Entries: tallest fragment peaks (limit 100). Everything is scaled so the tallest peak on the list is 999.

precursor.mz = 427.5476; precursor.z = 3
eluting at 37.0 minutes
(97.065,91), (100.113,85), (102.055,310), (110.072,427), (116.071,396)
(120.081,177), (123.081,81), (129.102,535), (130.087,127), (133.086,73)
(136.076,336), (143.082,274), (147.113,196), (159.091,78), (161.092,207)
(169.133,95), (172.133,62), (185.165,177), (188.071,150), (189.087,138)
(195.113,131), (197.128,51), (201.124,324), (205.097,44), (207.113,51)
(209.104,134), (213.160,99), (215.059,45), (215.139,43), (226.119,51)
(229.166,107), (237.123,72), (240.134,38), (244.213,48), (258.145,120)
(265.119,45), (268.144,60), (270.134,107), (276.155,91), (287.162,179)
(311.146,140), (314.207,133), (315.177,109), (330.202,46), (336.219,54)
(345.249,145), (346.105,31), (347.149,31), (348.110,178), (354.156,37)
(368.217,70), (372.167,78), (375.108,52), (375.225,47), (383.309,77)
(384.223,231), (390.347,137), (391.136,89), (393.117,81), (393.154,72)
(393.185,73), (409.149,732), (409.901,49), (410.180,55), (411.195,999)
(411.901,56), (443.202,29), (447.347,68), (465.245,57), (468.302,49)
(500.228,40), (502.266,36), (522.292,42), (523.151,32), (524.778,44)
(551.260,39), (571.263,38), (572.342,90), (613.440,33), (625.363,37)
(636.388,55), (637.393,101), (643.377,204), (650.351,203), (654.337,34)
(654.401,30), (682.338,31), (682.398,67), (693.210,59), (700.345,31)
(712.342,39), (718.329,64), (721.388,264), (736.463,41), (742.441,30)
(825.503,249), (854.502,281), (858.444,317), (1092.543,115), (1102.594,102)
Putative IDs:
* STYAHAGAFVEK	very strong
Mods: none
Molecular formula: C58H85N15O18
Precursor error: +1.0 ppm
Bond coverage: 9 of 11
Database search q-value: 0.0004
Protein: Solute carrier family 12 member 7 (SLC12A7, Q9Y666)
Residues: 381-392
Taxon: Homo sapiens
Precursor neutral mass: 1279.621 Da
Fragment matches: imm. E 102.055; imm. H 110.072; imm. F 120.081; y1-H2O 129.102; y1-NH3 130.087; imm. Y 136.076; y1 147.113; a2 161.092; b2 189.087; y2-H2O 258.145; y2 276.155; int(YAH) 372.167; y3 375.225; int(YAHA) 443.202; y9^2 465.245; y4 522.292; y6 650.351; y7 721.388; y8 858.444; y10 1092.543

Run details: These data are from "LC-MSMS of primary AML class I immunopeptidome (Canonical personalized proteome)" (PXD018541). Organism of origin: Homo sapiens. Sample conditions: material: leukemic blasts; clinical group: acute myeloid leukemia; extract: MHC class I peptides. Enzyme field: none; sample not digested. Acquired on Q Exactive HF.